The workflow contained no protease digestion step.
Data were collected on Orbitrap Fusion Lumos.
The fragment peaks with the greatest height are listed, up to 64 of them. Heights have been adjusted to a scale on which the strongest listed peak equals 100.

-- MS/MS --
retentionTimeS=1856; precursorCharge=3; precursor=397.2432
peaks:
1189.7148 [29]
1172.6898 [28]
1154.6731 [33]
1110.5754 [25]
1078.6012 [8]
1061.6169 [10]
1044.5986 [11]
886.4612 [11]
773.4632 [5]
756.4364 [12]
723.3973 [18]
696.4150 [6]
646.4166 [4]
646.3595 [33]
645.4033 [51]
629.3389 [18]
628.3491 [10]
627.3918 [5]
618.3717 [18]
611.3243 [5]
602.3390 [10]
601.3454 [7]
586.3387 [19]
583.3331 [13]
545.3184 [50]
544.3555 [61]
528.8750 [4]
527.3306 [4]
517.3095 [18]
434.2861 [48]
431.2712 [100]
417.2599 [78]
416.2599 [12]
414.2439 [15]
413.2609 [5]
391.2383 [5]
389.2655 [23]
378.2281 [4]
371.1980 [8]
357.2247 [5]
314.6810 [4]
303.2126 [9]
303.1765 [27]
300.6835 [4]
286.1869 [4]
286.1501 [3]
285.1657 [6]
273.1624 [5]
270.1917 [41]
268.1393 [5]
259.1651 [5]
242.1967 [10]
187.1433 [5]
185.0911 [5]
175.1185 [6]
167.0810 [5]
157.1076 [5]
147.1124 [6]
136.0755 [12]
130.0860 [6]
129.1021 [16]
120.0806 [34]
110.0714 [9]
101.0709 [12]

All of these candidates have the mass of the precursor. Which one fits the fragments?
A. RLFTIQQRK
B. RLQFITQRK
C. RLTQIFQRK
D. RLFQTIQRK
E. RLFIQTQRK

Candidate D: RLFQTIQRK. Matched b and y ions per candidate: 7 for A, 8 for B, 5 for C, 12 for D and 7 for E.

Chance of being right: 0.99
Matched peaks:
mz,ion
147.1124,y1
303.2126,y2
431.2712,y3
544.3555,y4
645.4033,y5
773.4632,y6
517.3095,y8++
270.1917,b2
417.2599,b3
545.3184,b4
273.1624,b4++
646.3595,b5
129.1021,y1-H2O
130.0860,y1-NH3
286.1869,y2-NH3
413.2609,y3-H2O
414.2439,y3-NH3
527.3306,y4-NH3
627.3918,y5-H2O
756.4364,y6-NH3
378.2281,y6-H2O++
628.3491,b5-H2O
629.3389,b5-NH3
314.6810,b5-H2O++
242.1967,a2
389.2655,a3
618.3717,a5
391.2383,prec-H2O+++
1189.7148,prec
285.1657,int. QR
101.0709,immonium Q
120.0806,immonium F